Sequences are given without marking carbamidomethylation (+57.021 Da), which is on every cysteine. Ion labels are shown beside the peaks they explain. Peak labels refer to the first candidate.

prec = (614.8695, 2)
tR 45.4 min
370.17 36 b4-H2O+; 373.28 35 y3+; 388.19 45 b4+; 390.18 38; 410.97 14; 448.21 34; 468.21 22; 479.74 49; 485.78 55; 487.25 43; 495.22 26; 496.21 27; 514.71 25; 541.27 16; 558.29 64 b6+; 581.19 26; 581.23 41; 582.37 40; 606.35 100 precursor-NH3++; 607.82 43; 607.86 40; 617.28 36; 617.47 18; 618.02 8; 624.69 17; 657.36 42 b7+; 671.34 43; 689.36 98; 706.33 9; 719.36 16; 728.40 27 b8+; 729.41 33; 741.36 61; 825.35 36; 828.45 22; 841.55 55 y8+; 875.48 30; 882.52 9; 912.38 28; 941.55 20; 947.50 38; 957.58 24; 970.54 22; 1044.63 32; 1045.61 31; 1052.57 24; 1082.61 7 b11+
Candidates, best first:
1. KGSN[+0.9840]AVVAQLIK | highly likely, 95%
Mods: deamidation on N4
Elemental formula: C54H97N15O17
Monoisotopic mass: 1227.7187 Da
Mass error: +4.7 ppm
Intensity explained: 26%
Bonds covered: 6 of 11
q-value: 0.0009
From protein: Quinol:cytochrome c oxidoreductase iron-sulfur protein (SAMN05444388_101280, A0A1M5G6W1)
Position in protein: 383-394
Observed mass: 1227.724 Da
Order not shown by the fragments: K1-N4, A5-V6

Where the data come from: Sample species: Flavobacterium johnsoniae. Conditions of this sample: medium: CYE medium. Digestion enzyme: trypsin. Source instrument: timsTOF Pro.